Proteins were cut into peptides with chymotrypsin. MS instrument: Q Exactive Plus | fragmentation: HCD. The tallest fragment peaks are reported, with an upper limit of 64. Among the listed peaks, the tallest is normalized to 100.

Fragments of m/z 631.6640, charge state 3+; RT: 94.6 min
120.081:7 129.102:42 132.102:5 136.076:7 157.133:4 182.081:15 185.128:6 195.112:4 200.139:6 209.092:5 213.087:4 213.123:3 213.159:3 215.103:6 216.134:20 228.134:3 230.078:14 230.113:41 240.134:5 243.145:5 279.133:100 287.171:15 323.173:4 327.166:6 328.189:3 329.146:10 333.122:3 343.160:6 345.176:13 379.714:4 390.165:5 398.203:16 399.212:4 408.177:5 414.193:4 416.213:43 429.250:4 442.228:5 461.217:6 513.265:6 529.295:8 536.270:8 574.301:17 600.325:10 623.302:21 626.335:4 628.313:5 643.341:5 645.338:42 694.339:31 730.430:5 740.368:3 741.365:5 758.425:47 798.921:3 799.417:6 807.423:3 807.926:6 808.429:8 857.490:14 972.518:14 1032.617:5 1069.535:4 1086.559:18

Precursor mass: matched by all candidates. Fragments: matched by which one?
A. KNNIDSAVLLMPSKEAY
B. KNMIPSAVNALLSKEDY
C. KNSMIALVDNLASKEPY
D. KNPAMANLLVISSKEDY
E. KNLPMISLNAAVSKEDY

Choice C (KNSMIALVDNLASKEPY). Match counts for b and y ions: 4 for A, 2 for B, 20 for C, 2 for D and 2 for E.

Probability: 99%
Fragment annotation: 182.081 y1 +Y | 279.133 y2 +P | 408.177 y3 +E | 536.270 y4 +K | 623.302 y5 +S | 694.339 y6 +A | 807.423 y7 +L | 243.145 b2 +KN | 461.217 b4 +SM | 574.301 b5 +I | 645.338 b6 +A | 323.173 b6++ | 758.425 b7 +L | 379.714 b7++ | 857.490 b8 +V | 429.250 b8++ | 972.518 b9 +D | 1086.559 b10 +N | 600.325 b11++ +L | 807.926 b15++ | 390.165 y3-H2O | 628.313 b6-NH3 | 1069.535 b10-NH3 | 798.921 b15-H2O++ | 799.417 b15-NH3++ | 730.430 a7 | 157.133 internal IA-CO | 185.128 internal IA | 200.139 internal NL-CO | 213.159 internal LV | 215.103 internal VD | 216.134 internal SK | 228.134 internal NL | 230.078 internal DN | 287.171 internal ASK | 327.166 internal SKE-H2O | 328.189 internal LVD | 329.146 internal VDN | 333.122 internal NSM | 343.160 internal DNL | 345.176 internal SKE | 416.213 internal ASKE | 442.228 internal LVDN | 136.076 immonium Y | 808.429 b15++ isotope